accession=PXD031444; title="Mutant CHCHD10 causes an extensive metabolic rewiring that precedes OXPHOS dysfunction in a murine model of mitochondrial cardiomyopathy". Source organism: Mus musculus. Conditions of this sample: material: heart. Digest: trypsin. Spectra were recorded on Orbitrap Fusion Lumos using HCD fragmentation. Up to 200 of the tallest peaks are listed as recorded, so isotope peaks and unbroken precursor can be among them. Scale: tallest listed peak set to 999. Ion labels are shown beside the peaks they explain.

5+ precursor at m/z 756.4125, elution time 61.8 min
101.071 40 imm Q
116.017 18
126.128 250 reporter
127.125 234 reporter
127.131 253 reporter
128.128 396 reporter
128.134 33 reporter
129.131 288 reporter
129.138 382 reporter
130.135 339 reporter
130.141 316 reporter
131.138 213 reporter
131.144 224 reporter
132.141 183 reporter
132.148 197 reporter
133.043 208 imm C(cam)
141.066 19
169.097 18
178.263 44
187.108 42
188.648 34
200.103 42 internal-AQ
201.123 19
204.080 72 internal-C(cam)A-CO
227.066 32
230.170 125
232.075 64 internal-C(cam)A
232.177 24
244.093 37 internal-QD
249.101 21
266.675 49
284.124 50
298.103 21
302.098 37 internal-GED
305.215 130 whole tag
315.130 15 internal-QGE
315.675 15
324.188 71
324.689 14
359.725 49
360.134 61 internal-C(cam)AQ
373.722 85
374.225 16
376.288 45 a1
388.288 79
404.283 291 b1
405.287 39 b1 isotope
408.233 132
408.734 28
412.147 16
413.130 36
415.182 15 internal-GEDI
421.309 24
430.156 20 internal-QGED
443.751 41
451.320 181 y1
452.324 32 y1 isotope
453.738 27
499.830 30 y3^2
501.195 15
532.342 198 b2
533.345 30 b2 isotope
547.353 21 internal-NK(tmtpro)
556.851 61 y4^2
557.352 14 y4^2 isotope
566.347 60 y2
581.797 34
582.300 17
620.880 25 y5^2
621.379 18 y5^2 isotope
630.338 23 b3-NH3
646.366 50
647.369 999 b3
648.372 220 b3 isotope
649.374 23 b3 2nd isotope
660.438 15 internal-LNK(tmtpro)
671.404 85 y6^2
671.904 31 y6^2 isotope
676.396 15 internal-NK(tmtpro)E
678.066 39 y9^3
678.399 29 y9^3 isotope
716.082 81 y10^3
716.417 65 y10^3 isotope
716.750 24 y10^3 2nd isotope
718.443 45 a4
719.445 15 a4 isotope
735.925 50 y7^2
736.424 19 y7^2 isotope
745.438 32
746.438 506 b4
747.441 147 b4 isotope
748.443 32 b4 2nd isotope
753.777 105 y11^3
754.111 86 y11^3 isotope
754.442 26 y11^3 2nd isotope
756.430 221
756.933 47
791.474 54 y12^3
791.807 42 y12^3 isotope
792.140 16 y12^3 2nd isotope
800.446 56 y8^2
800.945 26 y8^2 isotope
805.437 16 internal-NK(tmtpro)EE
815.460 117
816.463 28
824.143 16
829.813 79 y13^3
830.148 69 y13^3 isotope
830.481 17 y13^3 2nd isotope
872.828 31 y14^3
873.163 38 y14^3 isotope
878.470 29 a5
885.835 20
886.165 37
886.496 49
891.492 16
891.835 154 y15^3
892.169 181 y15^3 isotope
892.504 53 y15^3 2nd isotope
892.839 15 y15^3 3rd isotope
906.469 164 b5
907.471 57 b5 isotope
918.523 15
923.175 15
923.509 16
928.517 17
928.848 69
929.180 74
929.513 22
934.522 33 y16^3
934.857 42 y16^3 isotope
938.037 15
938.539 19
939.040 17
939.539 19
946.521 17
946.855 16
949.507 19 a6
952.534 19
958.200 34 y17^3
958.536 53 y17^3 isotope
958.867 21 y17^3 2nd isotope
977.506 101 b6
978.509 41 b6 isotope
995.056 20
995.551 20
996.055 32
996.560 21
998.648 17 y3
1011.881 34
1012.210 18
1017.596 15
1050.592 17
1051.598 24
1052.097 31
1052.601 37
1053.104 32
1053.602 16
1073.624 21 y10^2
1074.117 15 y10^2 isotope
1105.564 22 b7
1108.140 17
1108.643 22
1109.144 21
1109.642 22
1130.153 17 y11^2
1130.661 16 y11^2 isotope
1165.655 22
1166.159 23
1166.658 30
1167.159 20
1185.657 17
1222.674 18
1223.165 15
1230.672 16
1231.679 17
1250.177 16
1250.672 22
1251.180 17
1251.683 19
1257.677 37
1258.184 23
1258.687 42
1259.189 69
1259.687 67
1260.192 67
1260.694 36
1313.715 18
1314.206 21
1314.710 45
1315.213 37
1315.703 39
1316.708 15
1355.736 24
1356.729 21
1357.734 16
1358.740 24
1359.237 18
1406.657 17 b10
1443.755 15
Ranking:
#1 (tmtpro)-VQDVC(cam)AQGEDILNK(tmtpro)EETQNK(tmtpro)DK(tmtpro) [0.99]
Formula: C136[13C]28H273N35[15N]8O54S; Theoretical neutral mass: 3777.0361 Da; Backbone bonds with an ion: 21 of 21; Taxon: Mus musculus; Residues whose order the peaks leave open: none